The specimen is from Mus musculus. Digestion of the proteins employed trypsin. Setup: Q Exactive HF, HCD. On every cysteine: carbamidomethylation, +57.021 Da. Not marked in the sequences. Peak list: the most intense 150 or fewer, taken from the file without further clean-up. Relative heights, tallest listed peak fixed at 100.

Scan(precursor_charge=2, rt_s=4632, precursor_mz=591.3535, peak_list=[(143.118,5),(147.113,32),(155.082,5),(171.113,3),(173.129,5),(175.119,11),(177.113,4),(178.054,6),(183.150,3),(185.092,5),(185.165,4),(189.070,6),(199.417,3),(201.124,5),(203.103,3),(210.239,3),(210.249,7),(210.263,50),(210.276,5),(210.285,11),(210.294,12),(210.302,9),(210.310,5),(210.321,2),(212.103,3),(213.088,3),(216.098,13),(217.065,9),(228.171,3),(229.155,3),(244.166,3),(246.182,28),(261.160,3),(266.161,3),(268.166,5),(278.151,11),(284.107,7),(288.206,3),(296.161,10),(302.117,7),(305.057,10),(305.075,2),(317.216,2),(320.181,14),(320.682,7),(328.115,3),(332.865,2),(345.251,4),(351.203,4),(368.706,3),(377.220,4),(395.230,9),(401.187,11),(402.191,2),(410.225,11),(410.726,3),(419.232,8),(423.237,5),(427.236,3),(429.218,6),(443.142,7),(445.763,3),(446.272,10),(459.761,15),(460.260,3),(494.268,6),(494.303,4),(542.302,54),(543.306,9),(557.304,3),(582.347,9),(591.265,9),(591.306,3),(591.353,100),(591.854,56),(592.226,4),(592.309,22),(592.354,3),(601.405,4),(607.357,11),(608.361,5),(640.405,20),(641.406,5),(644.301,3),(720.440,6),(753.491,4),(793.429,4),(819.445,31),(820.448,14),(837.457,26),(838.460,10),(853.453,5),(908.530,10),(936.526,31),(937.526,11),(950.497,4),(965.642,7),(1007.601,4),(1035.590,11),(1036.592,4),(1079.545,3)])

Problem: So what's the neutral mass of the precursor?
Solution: 1180.692 Da [(m/z − 1.00728) × 2].

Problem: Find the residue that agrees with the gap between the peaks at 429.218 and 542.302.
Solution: Gap: 113.084 | Match: leucine or isoleucine (L/I) | Residue mass: 113.084

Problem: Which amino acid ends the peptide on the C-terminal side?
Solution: Lysine, i.e. K.

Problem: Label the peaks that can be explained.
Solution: 147.113 = y1, 246.182 = y2, 345.251 = y3, 640.405 = y6, 753.491 = y7, 965.642 = y9, 217.065 = b2, 429.218 = b4, 542.302 = b5, 837.457 = b8, 936.526 = b9, 1035.590 = b10, 228.171 = y2-H2O, 229.155 = y2-NH3, 819.445 = b8-H2O, 189.070 = a2, 908.530 = a9, 1007.601 = a10, 582.347 = precursor-H2O++, 591.353 = precursor++, 278.151 = internal PPT-H2O, 296.161 = internal PPT, 395.230 = internal PPTV, 494.303 = internal PPTVV, 543.306 = b5 isotope, 591.854 = precursor++ isotope, 592.354 = precursor++ 2nd isotope, 641.406 = y6 isotope, 820.448 = b8-H2O isotope, 838.460 = b8 isotope, 937.526 = b9 isotope, 1036.592 = b10 isotope

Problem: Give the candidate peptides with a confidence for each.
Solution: M(+15.99)S(-18.01)LVLPPTVVK, 90%

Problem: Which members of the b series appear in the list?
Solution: b2, b4, b5, b8, b9 and b10.

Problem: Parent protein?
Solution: Murinoglobulin-1 (Mug1, P28665), residues 933 to 943 (shared; other genes: 1).